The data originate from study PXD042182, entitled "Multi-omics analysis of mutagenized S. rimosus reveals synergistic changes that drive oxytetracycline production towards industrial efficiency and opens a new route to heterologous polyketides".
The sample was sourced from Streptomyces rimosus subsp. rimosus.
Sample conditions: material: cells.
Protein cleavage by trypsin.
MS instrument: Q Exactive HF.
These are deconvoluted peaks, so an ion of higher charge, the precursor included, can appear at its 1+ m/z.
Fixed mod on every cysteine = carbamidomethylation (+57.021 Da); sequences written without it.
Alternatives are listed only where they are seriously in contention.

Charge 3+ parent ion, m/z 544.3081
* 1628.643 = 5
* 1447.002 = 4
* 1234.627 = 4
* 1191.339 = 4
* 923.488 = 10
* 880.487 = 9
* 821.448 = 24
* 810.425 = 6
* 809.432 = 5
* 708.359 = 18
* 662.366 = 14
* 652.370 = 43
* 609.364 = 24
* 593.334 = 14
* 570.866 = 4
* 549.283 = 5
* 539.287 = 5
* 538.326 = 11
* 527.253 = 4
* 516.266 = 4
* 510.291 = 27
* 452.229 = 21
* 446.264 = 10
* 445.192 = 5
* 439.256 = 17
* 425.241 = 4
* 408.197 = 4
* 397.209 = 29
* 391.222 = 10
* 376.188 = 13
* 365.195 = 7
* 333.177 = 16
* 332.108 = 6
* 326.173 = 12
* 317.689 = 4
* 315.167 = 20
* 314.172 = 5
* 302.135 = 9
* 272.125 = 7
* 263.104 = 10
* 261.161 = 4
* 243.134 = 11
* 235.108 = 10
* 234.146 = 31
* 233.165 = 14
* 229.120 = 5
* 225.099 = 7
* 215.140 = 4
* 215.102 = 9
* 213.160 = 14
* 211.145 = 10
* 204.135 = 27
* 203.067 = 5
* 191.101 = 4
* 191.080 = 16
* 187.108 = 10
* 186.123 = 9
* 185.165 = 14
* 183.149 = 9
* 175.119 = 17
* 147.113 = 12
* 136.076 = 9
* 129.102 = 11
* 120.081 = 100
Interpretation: LPLDVNVGDVVLYSK, 99%
Molecular formula: C75H123N17O23
Calculated mass: 1629.8978 Da
Matched intensity: 35%
Bonds covered: 11 of 14
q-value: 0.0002
Precursor neutral mass: 1629.902 Da
Order not shown by the fragments: L1-P2, L3-D4, G8-D9
Fragment matches:
* 1628.643 = 5 (unassigned)
* 1447.002 = 4 (unassigned)
* 1234.627 = 4 (unassigned)
* 1191.339 = 4 (unassigned)
* 923.488 = 10 (b_9)
* 880.487 = 9 (y_8)
* 821.448 = 24 (unassigned)
* 810.425 = 6 (unassigned)
* 809.432 = 5 (unassigned)
* 708.359 = 18 (unassigned)
* 662.366 = 14 (unassigned)
* 652.370 = 43 (b_6)
* 609.364 = 24 (y_5)
* 593.334 = 14 (unassigned)
* 570.866 = 4 (unassigned)
* 549.283 = 5 (unassigned)
* 539.287 = 5 (internal-PLDVN)
* 538.326 = 11 (b_5)
* 527.253 = 4 (unassigned)
* 516.266 = 4 (unassigned)
* 510.291 = 27 (y_4)
* 452.229 = 21 (unassigned)
* 446.264 = 10 (unassigned)
* 445.192 = 5 (unassigned)
* 439.256 = 17 (b_4)
* 425.241 = 4 (internal-PLDV)
* 408.197 = 4 (unassigned)
* 397.209 = 29 (y_3)
* 391.222 = 10 (unassigned)
* 376.188 = 13 (unassigned)
* 365.195 = 7 (unassigned)
* 333.177 = 16 (unassigned)
* 332.108 = 6 (unassigned)
* 326.173 = 12 (internal-PLD)
* 317.689 = 4 (unassigned)
* 315.167 = 20 (unassigned)
* 314.172 = 5 (internal-DVV)
* 302.135 = 9 (unassigned)
* 272.125 = 7 (internal-VGD)
* 263.104 = 10 (unassigned)
* 261.161 = 4 (unassigned)
* 243.134 = 11 (unassigned)
* 235.108 = 10 (unassigned)
* 234.146 = 31 (y_2)
* 233.165 = 14 (unassigned)
* 229.120 = 5 (unassigned)
* 225.099 = 7 (unassigned)
* 215.140 = 4 (unassigned)
* 215.102 = 9 (unassigned)
* 213.160 = 14 (unassigned)
* 211.145 = 10 (b_2)
* 204.135 = 27 (unassigned)
* 203.067 = 5 (unassigned)
* 191.101 = 4 (unassigned)
* 191.080 = 16 (unassigned)
* 187.108 = 10 (unassigned)
* 186.123 = 9 (unassigned)
* 185.165 = 14 (unassigned)
* 183.149 = 9 (a_2)
* 175.119 = 17 (unassigned)
* 147.113 = 12 (y_1)
* 136.076 = 9 (imm. Y)
* 129.102 = 11 (y_1-H2O)
* 120.081 = 100 (unassigned)